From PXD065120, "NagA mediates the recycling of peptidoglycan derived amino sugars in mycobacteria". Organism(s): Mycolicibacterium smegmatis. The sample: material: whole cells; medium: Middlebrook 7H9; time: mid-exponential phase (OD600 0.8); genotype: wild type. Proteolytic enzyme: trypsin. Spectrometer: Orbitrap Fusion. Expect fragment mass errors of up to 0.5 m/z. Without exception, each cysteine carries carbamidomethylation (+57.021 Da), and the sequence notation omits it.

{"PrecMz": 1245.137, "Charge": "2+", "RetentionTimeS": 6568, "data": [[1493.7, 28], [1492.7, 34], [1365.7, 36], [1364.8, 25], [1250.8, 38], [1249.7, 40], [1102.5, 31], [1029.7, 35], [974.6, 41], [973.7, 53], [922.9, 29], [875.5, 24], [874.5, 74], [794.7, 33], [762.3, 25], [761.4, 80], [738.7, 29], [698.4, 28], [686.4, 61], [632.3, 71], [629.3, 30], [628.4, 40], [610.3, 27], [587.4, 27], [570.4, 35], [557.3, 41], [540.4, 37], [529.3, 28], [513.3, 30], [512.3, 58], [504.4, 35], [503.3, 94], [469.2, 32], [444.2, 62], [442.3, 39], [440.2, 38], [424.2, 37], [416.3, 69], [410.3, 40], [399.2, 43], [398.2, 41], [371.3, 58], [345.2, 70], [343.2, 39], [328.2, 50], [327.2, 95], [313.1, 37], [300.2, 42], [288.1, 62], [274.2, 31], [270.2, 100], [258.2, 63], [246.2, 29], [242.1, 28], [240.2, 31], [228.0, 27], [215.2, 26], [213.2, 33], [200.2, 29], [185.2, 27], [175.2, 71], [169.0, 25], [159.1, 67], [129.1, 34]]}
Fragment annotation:
| m/z | ion |
|---|---|
| 175.2 | y1 +R |
| 246.2 | y2 +A |
| 503.3 | y5 +GLS |
| 632.3 | y6 +E |
| 761.4 | y7 +E |
| 874.5 | y8 +I |
| 973.7 | y9 +V |
| 1102.5 | y10 +E |
| 1249.7 | y11 +F |
| 1364.8 | y12 +D |
| 1492.7 | y14 +GA |
| 288.1 | b2 +WT |
| 345.2 | b3 +G |
| 444.2 | b4 +V |
| 557.3 | b5 +L |
| 628.4 | b6 +A |
| 228.0 | y2-H2O |
| 270.2 | b2-H2O |
| 327.2 | b3-H2O |
| 610.3 | b6-H2O |
| 416.3 | a4 |
| 529.3 | a5 |
| 504.4 | y5 iso1 |
| 762.3 | y7 iso1 |
| 875.5 | y8 iso1 |
| 974.6 | y9 iso1 |
| 1250.8 | y11 iso1 |
| 1493.7 | y14 iso1 |
Ranking: {"WTGVLAQQLGADFEVIEEGLSAR": "very strong"}
PTMs: none | Chemical formula: C111H173N29O36 | Theoretical neutral mass: 2488.2598 Da | Bond coverage: 16 of 22 | From protein: Lipolytic enzyme, G-D-S-L (MSMEG_6317, A0R5U7) | Taxon: Mycolicibacterium smegmatis | Residues the ladder does not order: W1-T2, Q7-L9, G10-A11, G19-S21